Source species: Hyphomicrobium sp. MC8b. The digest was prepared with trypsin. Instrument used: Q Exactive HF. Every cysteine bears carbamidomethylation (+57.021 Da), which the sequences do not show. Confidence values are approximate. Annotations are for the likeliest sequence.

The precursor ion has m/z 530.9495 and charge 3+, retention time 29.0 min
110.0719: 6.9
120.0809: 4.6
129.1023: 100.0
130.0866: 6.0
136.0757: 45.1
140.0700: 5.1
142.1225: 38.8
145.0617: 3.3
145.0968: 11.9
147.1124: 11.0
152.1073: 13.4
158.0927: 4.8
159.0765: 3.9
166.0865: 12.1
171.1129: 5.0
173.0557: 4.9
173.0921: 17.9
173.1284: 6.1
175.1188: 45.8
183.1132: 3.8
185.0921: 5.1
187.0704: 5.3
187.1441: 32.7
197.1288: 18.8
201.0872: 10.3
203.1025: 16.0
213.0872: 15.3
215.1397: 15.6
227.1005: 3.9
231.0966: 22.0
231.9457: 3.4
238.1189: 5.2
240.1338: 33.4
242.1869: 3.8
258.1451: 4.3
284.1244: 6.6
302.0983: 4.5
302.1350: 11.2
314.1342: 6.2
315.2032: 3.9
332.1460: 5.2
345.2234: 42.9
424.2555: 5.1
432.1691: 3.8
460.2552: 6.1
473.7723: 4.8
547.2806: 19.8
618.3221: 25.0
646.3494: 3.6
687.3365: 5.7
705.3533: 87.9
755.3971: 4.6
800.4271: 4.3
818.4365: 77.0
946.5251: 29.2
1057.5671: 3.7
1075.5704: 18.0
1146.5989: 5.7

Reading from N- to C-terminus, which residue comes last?
Arginine (R).

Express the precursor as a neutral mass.
With 1.00728 as the proton mass, (m/z − 1.00728) × 3 = 1589.827 Da.

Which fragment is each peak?
175.1188 [y1], 345.2234 [y3], 460.2552 [y4], 547.2806 [y5], 618.3221 [y6], 705.3533 [y7], 818.4365 [y8], 946.5251 [y9], 473.7723 [y9^2], 1075.5704 [y10], 1146.5989 [y11], 215.1397 [b2], 158.0927 [y1-NH3], 687.3365 [y7-H2O], 800.4271 [y8-H2O], 1057.5671 [y10-H2O], 197.1288 [b2-H2O], 755.3971 [b7-H2O], 187.1441 [a2], 145.0968 [int TA-CO], 159.0765 [int SA], 171.1129 [int AV], 173.0921 [int TA], 187.0704 [int DA], 201.0872 [int AE], 203.1025 [int TE-CO], 213.0872 [int TE-H2O], 231.0966 [int TE], 240.1338 [int EK-H2O], 242.1869 [int KL], 258.1451 [int EK], 284.1244 [int ETA-H2O], 302.1350 [int ETA], 314.1342 [int TET-H2O], 332.1460 [int TET]

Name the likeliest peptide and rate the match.
ITETAEKLSASDAVR
Probability correct: 0.99

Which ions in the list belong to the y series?
y1, y3, y4, y5, y6, y7, y8, y9, y10 and y11.

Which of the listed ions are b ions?
b2.

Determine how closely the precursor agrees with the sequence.
The m/z should be 530.9493 in theory, so the error is +0.4 ppm.